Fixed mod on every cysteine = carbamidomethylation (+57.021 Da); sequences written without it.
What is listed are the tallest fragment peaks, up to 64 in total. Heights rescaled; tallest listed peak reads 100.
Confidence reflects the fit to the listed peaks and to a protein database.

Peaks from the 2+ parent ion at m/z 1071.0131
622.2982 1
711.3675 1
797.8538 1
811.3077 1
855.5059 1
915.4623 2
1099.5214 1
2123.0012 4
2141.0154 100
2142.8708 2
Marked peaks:
622.30 → y5
2141.02 → p
Peptide: VPDTITTWETEVFCLSSR [60%]
Observed mass: 2140.012 Da

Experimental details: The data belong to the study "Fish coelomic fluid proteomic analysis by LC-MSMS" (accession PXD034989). The digesting enzyme was trypsin. Instrument of acquisition: timsTOF Pro.